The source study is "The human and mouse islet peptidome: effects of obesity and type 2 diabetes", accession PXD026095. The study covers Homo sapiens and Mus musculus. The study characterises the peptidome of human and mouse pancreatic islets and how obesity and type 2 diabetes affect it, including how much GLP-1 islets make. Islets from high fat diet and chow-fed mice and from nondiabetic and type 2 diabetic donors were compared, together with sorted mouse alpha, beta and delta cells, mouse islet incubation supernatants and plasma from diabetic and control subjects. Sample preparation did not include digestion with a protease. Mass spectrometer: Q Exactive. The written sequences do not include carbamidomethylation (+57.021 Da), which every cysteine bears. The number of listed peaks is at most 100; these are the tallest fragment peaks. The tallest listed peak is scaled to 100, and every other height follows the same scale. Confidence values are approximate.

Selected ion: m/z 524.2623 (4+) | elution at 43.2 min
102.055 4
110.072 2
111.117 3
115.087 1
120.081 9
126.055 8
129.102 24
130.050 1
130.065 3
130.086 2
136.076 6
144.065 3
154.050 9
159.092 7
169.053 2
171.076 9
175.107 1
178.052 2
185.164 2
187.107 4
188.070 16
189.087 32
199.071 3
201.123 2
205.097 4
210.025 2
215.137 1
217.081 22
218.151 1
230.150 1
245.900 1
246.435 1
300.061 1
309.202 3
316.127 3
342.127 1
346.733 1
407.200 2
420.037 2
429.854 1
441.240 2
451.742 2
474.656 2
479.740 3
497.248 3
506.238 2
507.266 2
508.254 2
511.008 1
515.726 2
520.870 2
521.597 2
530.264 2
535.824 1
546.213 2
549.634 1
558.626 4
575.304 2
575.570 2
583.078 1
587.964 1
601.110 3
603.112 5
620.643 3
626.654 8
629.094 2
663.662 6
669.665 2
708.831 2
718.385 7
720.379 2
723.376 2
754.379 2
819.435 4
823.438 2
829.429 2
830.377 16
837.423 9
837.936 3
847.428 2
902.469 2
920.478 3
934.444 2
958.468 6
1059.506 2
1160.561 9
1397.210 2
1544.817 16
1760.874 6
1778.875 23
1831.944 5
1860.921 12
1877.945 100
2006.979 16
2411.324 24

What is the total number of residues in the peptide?
17 amino acid residues.

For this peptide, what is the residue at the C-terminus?
W, that is, tryptophan.

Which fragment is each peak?
mz,ion
205.097,y1
546.213,y4
830.377,y6
958.468,y7
479.740,y7^2
1059.506,y8
530.264,y8^2
1160.561,y9
1778.875,y14
1877.945,y15
626.654,y15^3
2006.979,y16
669.665,y16^3
217.081,b2
819.435,b7
823.438,b14^2
1760.874,b15
316.127,y2-18
1860.921,y15-17
199.071,b2-18
189.087,a2
230.150,internal TK
342.127,internal PDE
497.248,internal QRPD
102.055,Imm-E
136.076,Imm-Y
159.092,Imm-W

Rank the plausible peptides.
{"SEVIRAYDTTKQRPDEW": "confident"}

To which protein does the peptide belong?
Phospholipid-transporting ATPase IA (ATP8A1, Q9Y2Q0, Homo sapiens), residues 1148 to 1164; the same sequence is also encoded elsewhere (other genes: 1).